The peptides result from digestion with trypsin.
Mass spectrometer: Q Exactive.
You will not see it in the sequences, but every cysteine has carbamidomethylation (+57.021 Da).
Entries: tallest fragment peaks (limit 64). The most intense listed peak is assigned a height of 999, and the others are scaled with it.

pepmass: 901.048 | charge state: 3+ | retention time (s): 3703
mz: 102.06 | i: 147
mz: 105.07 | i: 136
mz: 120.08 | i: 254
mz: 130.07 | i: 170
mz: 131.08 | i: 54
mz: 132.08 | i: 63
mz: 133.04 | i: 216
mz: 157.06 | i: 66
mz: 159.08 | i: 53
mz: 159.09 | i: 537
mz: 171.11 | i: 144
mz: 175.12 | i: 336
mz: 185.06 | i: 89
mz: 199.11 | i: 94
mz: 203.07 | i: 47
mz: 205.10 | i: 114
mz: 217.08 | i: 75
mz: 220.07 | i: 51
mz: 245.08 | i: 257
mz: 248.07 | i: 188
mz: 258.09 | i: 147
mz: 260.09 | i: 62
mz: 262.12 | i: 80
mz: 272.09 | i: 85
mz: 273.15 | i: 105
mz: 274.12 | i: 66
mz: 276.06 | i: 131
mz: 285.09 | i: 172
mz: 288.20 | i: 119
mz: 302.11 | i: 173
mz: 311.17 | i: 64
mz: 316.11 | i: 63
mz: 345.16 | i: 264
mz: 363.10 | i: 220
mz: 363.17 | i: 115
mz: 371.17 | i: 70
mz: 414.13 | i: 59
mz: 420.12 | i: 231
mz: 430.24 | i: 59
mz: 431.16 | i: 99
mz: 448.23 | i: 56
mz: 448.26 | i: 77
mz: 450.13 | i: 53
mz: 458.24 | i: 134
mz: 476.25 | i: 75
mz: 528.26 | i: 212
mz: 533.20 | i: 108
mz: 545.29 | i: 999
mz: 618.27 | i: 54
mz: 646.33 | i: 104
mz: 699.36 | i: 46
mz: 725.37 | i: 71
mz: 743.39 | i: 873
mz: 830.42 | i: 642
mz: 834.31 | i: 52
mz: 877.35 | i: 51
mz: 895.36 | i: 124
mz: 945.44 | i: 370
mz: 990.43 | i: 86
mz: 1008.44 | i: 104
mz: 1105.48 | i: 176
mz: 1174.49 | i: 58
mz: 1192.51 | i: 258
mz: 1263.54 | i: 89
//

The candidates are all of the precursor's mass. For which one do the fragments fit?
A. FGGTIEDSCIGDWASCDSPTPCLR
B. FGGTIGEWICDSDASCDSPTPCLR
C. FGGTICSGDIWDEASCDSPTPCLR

C. Matched b and y ions by option: 16 for A, 16 for B and 18 for C.

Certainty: 99%
Peak identities:
102.06	immonium E
120.08	immonium F
131.08	int. GT-CO
133.04	immonium C(cam)
159.08	int. GT
159.09	immonium W
171.11	int. PT-CO
175.12	y1
185.06	int. DS-H2O
199.11	int. PT
203.07	int. DS
205.10	b2
217.08	int. DE-CO
220.07	int. CS-CO
245.08	int. DE
248.07	int. CS
258.09	int. PC
260.09	int. SGD
262.12	b3
273.15	y4++
274.12	int. IC
276.06	int. CD
288.20	y2
302.11	int. WD
316.11	int. DEA
345.16	b4-H2O
363.10	int. SCD
363.17	b4
371.17	int. PCL
420.12	int. CSGD
431.16	int. WDE
448.23	y3
450.13	int. SCDS
458.24	b5-H2O
476.25	b5
528.26	y4-NH3
545.29	y4
618.27	b6-H2O
646.33	y5
725.37	y6-H2O
743.39	y6
830.42	y7
877.35	b9-H2O
895.36	b9
945.44	y8
990.43	b10-H2O
1008.44	b10
1105.48	y9
1174.49	y10-H2O
1192.51	y10
1263.54	y11